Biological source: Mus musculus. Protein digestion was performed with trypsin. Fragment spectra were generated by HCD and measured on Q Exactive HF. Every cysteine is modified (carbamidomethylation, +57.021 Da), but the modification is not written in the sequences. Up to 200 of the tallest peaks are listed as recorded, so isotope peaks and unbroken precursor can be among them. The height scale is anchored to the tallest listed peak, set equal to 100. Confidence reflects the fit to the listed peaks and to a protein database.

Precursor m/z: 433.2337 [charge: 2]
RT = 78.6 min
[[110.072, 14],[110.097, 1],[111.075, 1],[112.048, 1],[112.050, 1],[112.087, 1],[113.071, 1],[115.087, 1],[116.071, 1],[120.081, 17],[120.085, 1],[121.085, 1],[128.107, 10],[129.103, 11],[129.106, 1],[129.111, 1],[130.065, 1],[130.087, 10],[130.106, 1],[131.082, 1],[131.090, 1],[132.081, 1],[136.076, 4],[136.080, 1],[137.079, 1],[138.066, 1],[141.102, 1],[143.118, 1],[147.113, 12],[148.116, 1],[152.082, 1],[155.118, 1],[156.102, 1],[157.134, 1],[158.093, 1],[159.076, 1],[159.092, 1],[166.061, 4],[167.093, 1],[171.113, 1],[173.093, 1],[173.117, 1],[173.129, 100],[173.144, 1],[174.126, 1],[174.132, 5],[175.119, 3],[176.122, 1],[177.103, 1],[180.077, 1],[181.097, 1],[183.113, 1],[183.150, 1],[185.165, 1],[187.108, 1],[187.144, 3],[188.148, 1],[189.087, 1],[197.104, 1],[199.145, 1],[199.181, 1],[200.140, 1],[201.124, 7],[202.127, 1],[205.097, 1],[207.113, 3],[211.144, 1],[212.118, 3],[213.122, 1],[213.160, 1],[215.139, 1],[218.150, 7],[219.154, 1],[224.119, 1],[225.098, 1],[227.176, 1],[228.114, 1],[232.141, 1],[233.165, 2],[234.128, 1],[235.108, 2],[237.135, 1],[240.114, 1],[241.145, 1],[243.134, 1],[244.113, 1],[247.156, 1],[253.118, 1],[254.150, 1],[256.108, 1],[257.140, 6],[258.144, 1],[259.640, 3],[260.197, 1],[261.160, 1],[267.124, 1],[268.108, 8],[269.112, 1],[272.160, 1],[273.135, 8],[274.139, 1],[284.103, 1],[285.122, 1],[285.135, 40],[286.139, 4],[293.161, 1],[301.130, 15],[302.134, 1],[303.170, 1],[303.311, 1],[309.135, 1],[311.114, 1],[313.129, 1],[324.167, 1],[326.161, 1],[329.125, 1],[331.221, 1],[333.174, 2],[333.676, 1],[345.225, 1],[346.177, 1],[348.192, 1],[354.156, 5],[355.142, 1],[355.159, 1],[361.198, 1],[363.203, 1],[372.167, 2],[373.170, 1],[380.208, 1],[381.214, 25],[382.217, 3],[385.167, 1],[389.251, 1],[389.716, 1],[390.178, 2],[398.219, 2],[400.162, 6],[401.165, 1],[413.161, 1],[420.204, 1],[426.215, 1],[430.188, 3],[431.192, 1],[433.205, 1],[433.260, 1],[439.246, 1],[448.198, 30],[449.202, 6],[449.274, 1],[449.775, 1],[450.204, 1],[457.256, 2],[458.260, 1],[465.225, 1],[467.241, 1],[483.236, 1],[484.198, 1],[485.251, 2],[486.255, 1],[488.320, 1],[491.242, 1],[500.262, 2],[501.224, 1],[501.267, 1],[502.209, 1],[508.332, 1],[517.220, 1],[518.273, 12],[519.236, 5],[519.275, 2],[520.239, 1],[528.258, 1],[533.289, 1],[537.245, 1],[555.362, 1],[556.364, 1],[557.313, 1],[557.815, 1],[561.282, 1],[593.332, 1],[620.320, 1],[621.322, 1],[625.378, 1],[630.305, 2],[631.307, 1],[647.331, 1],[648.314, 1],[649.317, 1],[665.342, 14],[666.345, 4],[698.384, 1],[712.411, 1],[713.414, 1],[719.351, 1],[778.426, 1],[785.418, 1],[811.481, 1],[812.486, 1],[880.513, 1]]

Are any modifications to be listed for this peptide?
No modification to report.

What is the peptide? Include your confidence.
SIFHYAK (prob. 98%)

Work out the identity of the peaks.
{"110.07": "imm H", "111.08": "imm H iso1", "120.08": "imm F", "121.09": "imm F iso1", "129.10": "y(1)-H2O+", "130.09": "y(1)-NH3+", "131.09": "y(1)-NH3+ iso1", "136.08": "imm Y", "137.08": "imm Y iso1", "147.11": "y(1)+", "148.12": "y(1)+ iso1", "173.13": "a(2)+", "174.13": "a(2)+ iso1", "183.11": "b(2)-H2O+", "200.14": "y(2)-H2O+", "201.12": "b(2)+", "202.13": "b(2)+ iso1", "207.11": "internal YA-CO", "218.15": "y(2)+", "219.15": "y(2)+ iso1", "233.17": "internal IF-CO", "235.11": "internal YA", "257.14": "internal FH-CO", "258.14": "internal FH-CO iso1", "259.64": "y(4)++", "261.16": "internal IF", "273.14": "internal HY-CO", "274.14": "internal HY-CO iso1", "285.14": "internal FH", "286.14": "internal FH iso1", "301.13": "internal HY", "302.13": "internal HY iso1", "333.17": "y(5)++", "333.68": "y(5)++ iso1", "348.19": "b(3)+", "363.20": "y(3)-H2O+", "372.17": "internal HYA", "373.17": "internal HYA iso1", "381.21": "y(3)+", "382.22": "y(3)+ iso1", "389.72": "y(6)++", "398.22": "internal IFH", "448.20": "internal FHY", "449.20": "internal FHY iso1", "450.20": "internal FHY iso2", "457.26": "a(4)+", "458.26": "a(4)+ iso1", "467.24": "b(4)-H2O+", "485.25": "b(4)+", "486.26": "b(4)+ iso1", "500.26": "y(4)-H2O+", "501.27": "y(4)-H2O+ iso1", "518.27": "y(4)+", "519.24": "internal FHYA", "519.28": "y(4)+ iso1", "520.24": "internal FHYA iso1", "561.28": "internal IFHY", "620.32": "a(5)+", "621.32": "a(5)+ iso1", "630.31": "b(5)-H2O+", "631.31": "b(5)-H2O+ iso1", "648.31": "b(5)+", "649.32": "b(5)+ iso1", "665.34": "y(5)+", "666.35": "y(5)+ iso1", "719.35": "b(6)+", "778.43": "y(6)+"}

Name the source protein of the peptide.
Myelin protein P0 (Mpz, P27573), residues 78 to 84.

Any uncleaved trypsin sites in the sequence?
The peptide contains none.

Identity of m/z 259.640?
The peak at m/z 259.640 is y(4)++: the last 4 residues (HYAK), charge 2+.